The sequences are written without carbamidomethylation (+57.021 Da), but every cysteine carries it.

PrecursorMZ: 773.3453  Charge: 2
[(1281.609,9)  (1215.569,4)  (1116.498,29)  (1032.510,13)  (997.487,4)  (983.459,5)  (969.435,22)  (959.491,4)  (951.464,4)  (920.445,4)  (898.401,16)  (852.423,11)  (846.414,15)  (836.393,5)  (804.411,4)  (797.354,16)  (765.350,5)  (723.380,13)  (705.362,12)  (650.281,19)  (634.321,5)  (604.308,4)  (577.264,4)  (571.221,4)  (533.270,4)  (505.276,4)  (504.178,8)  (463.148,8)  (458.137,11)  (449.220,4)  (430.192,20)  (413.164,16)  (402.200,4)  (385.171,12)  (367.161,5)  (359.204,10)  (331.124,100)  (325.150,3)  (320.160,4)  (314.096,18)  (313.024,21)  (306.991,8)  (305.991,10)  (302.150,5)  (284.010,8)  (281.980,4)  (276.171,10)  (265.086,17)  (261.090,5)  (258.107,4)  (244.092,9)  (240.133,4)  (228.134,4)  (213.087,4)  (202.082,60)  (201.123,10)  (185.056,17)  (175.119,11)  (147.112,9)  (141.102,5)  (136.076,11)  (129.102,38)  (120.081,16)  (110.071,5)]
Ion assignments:
m/z 120.08: immonium F
m/z 185.06: b(2)-NH3
m/z 202.08: b(2)
m/z 244.09: int NE
m/z 258.11: int QE
m/z 261.09: int EM
m/z 265.09: y(2)
m/z 276.17: int FK
m/z 302.15: int FAT-H2O
m/z 314.10: b(3)-NH3
m/z 320.16: int FAT
m/z 331.12: b(3)
m/z 402.20: a(4)
m/z 413.16: b(4)-NH3
m/z 430.19: b(4)
m/z 504.18: y(4)-H2O
m/z 505.28: int TFKQ
m/z 533.27: int FKQE
m/z 577.26: b(5)
m/z 650.28: y(5)
m/z 797.35: y(6)
m/z 898.40: y(7)
m/z 969.44: y(8)
m/z 1116.50: y(9)
m/z 1215.57: y(10)
m/z 1281.61: b(11)
Putative peptide: SNEVFATFKQEMD - near certain, 99%
Elemental formula: C67H100N16O24S; Theoretical neutral mass: 1544.6817 Da; Cleavages seen: 8 of 12; Taxon: Homo sapiens; Neutral mass: 1544.676 Da

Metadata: Organism of origin: Homo sapiens. How were the ions fragmented? By HCD.